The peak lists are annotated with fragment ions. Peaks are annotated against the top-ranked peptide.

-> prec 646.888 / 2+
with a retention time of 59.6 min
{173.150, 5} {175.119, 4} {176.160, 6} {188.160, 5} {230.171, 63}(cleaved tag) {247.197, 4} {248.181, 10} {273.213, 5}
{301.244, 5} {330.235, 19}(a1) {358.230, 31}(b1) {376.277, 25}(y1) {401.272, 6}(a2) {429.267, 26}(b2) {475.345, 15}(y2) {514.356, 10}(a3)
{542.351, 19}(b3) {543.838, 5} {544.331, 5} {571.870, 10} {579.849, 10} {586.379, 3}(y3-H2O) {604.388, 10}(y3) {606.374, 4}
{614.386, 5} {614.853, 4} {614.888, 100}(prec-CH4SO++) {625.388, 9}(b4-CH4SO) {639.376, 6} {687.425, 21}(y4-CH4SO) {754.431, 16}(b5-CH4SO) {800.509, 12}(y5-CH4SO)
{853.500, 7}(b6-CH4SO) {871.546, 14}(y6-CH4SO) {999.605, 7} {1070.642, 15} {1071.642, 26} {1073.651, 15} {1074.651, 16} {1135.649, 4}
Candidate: (tmt)-QALM(ox)EVK(tmt) (firm, 99%)
Modified residues: a TMT 6/10/11-plex tag on the N-terminus, oxidation on M4 and a TMT 6/10/11-plex tag on K7; Chemical formula: C51[13C]8H103N11[15N]2O16S; Monoisotopic mass: 1291.7576 Da; Protein's organism: Mus musculus; Order not shown by the fragments: none

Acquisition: The material is from Mus musculus. Recorded for this sample: material: spinal cord, Triton X-100 insoluble fraction; extract: 0.5% Triton X-100 insoluble fraction. Digestion of the proteins employed trypsin. The spectra were recorded on Orbitrap Fusion Lumos.